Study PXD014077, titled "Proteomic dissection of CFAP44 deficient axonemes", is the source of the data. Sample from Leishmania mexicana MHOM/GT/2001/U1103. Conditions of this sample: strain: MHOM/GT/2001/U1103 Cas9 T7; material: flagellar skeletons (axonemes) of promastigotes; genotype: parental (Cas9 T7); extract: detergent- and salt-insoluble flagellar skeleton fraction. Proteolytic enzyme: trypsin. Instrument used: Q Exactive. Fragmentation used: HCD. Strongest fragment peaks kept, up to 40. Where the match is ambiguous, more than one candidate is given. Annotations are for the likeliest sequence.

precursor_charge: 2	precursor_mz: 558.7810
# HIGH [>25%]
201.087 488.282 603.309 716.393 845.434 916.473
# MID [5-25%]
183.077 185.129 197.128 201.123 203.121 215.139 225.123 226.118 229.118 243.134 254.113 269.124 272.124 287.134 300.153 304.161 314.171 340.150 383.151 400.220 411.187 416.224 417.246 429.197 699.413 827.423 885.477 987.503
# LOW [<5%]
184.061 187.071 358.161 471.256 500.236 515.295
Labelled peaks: 304.16 y2 | 417.25 y3 | 488.28 y4 | 603.31 y5 | 716.39 y6 | 845.43 y7 | 916.47 y8 | 987.50 y9 | 201.09 b2 | 272.12 b3 | 287.13 y2-NH3 | 400.22 y3-NH3 | 471.26 y4-NH3 | 827.42 y7-H2O | 183.08 b2-H2O | 254.11 b3-H2O | 185.13 AL internal | 187.07 DA internal | 201.12 LD-CO internal | 215.14 EL-CO internal | 225.12 EL-H2O internal | 229.12 LD internal | 243.13 EL internal | 300.15 LDA internal | 314.17 AEL internal | 340.15 ELD-H2O internal | 358.16 ELD internal | 429.20 AELD internal
Sequence: EAAELDALER (confident, 99%)
PTMs: none
Molecular formula: C46H77N13O19
Theoretical neutral mass: 1115.5459 Da
Error: +1.4 ppm
Matched intensity: 87%
Bond coverage: 8 of 9
From protein: Uncharacterized protein (LMXM_31_0360, E9B2F7)
Protein positions: 122-131
Species: Leishmania mexicana
Measured neutral mass: 1115.547 Da
Order taken from the database: E9-R10